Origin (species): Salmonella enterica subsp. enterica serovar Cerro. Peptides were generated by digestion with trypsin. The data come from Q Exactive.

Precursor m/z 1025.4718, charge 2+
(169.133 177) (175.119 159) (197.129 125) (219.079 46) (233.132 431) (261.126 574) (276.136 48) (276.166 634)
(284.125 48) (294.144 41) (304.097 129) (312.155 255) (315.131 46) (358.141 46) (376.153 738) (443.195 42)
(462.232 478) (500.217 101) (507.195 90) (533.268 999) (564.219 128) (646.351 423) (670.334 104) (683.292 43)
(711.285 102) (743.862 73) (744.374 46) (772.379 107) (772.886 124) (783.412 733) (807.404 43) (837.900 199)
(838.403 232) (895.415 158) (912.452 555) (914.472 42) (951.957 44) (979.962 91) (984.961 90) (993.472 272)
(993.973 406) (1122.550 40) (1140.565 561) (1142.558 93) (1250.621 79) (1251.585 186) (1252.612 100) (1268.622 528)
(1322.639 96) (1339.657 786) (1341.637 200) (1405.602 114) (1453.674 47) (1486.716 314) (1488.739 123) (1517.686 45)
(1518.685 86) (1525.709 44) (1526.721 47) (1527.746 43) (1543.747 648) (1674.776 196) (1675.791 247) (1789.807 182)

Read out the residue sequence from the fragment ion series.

A neutral mass of 2048.929 Da follows from the precursor at m/z 1025.4718 with charge 2+.

y ions: C-terminus first, starting mass water plus a proton (19.018):
y1 175.119: +156.101 = R
y2 276.166: +101.047 = T
y 462.232: +186.066 = a gap (could be W, or A + D, or E + G, in either order)
y 533.268: +71.036 = A
y 646.351: +113.083 = L/I
y 783.412: +137.061 = H
y 912.452: +129.040 = E
y 1140.565: +228.113 = a gap (could be D + L/I, or E + V, or M + P, in either order)
y 1268.622: +128.057 = Q
y 1339.657: +71.035 = A
y 1486.716: +147.059 = F
y 1543.747: +57.031 = G
y 1674.776: +131.029 = M
y 1789.807: +115.031 = D
The whole peptide (MH+) lies 260.13 above the last y ion, matching a gap (could be L/I + M(+15.99), or P + Y, in either order)

b ions: N-terminus first, starting mass one proton (1.007):
b2 261.126: +260.119 = a gap (could be L/I + M(+15.99), or P + Y, in either order)
b3 376.153: +115.027 = D
b4 507.195: +131.042 = M
b5 564.219: +57.024 = G
b6 711.285: +147.066 = F
b 1517.686: +806.401 = an open gap

These singly charged ions give only part of the sequence: [260.119 Da]DMGFAQ[228.113 Da]EHLA[186.066 Da]TR. L = Leu or Ile.

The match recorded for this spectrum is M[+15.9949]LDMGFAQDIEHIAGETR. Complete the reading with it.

260.119: M[+15.9949]L, 260.119 by calculation
228.113: DI, 228.111 by calculation
186.066: GE, 186.064 by calculation
The peptide's calculated mass is 2048.930 Da.

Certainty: 99%
Annotated peaks: y1 +R 175.12, y2 +T 276.17, y4 +GE 462.23, y5 +A 533.27, y6 +I 646.35, y7 +H 783.41, y8 +E 912.45, y10 +DI 1140.57, y11 +Q 1268.62, y12 +A 1339.66, y12++ 670.33, y13 +F 1486.72, y13++ 743.86, y14 +G 1543.75, y14++ 772.38, y15 +M 1674.78, y15++ 837.90, y16 +D 1789.81, y16++ 895.42, y17++ +L 951.96, b2 +M[+15.9949]L 261.13, b3 +D 376.15, b4 +M 507.20, b5 +G 564.22, b6 +F 711.29, b13 1517.69, y10-H2O 1122.55, y11-H2O 1250.62, y11-NH3 1251.59, y12-NH3 1322.64, y14-NH3 1526.72, b2-CH4SO 197.13, b3-CH4SO 312.16, b3-H2O 358.14, b4-CH4SO 443.20, b5-CH4SO 500.22, b13-CH4SO 1453.67, a2 233.13, a6 683.29, p-CH4SO++ 993.47, internal GFA 276.14, internal DMG 304.10, internal AQD 315.13, y14++ isotope 772.89, y15++ isotope 838.40, p-CH4SO++ isotope 993.97, y15 isotope 1675.79